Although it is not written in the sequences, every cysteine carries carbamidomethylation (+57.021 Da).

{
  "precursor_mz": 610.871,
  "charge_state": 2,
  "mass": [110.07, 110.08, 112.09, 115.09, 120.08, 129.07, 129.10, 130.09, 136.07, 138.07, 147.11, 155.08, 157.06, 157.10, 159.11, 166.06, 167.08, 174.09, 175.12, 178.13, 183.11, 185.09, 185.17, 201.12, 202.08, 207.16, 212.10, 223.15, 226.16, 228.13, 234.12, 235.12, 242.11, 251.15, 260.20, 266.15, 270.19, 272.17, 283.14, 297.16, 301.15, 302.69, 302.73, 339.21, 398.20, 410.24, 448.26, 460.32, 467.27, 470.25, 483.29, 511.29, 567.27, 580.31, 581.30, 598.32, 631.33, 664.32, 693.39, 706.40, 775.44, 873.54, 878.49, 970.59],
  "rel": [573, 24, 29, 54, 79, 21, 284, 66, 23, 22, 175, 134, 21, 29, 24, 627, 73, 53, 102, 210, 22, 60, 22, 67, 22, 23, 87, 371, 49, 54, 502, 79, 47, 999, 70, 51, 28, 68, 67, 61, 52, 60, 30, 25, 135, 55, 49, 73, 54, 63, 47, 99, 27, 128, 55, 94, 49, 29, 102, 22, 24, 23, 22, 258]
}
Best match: LHPSVNLSILK
Match probability: 0.99
Modifications: none
Elemental formula: C56H97N15O15
Intensity explained: 49%
Bond coverage: 5 of 10
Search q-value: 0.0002
Source protein: NADP-specific glutamate dehydrogenase (gdh, P00369)
Species: Neurospora crassa
Observed mass: 1219.727 Da
Ions assigned: 110.07 (immonium H), 129.10 (y1-H2O), 130.09 (y1-NH3), 147.11 (y1), 223.15 (a2), 251.15 (b2), 260.20 (y2), 283.14 (internal-SVN-H2O), 301.15 (internal-SVN), 398.20 (internal-PSVN), 460.32 (y4), 511.29 (internal-PSVNL), 598.32 (internal-PSVNLS), 631.33 (b6-NH3), 873.54 (y8), 970.59 (y9)

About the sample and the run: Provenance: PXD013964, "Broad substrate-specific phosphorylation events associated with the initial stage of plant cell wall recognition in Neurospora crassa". Sample origin: Neurospora crassa. Recorded for this sample: strain: FGSC 2489; genotype: wild type; medium: Vogel's salts, pre-grown on 2% sucrose; treatment: D-xylose; dose: 2 mM; time: 2 minute; extract: IMAC phosphopeptide enrichment. Proteolysis: trypsin. Acquired on Q Exactive.